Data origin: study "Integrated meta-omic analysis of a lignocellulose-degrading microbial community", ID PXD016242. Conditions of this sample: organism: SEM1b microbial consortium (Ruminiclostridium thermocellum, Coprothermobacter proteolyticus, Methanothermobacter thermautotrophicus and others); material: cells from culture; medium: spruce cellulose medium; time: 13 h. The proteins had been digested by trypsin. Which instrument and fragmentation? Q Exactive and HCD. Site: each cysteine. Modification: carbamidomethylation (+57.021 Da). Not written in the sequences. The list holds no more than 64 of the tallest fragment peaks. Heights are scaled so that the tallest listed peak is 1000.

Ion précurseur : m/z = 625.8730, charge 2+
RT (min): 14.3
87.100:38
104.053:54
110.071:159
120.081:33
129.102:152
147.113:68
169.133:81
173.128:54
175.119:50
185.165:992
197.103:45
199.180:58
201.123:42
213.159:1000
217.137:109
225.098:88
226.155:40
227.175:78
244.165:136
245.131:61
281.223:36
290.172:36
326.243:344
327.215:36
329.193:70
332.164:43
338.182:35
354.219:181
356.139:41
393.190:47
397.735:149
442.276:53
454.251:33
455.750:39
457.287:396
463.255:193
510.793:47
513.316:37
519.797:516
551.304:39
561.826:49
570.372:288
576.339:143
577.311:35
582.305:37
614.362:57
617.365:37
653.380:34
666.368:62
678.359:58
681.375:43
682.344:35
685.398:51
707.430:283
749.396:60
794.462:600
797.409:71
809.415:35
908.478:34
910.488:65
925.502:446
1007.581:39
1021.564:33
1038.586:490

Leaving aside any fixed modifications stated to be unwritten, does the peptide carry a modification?
Negative.

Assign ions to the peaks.
imm. M 104.05; imm. H 110.07; y1-H2O 129.10; y1 147.11; a2 185.17; internal SH-CO 197.10; internal IL-CO 199.18; b2 213.16; internal LM-CO 217.14; internal SH 225.10; y2-H2O 226.16; internal IL 227.18; y2 244.17; internal LM 245.13; b3 326.24; internal LGR 327.22; internal LMS 332.16; internal SHL 338.18; y6 2+ 354.22; internal MSH 356.14; b7 2+ 397.74; y8-H2O 2+ 454.25; b4 457.29; y8 2+ 463.26; y9-H2O 2+ 510.79; y9 2+ 519.80; y5 570.37; y10 2+ 576.34; precursor-NH3 2+ 617.37; a6 653.38; b6 681.38; y6 707.43; b7 794.46; y8-NH3 908.48; y8 925.50; b9 1007.58; y9-NH3 1021.56; y9 1038.59

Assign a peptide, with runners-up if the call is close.
VILMSHLGRPK (prob. 99%)
Apparently also in the isolation window: LSGNEATAIAM(+15.99)R (2+, m/z 625.31): y1 175.12; b2 201.12; y3 393.19; y5 577.31; y6 678.36; y7 749.40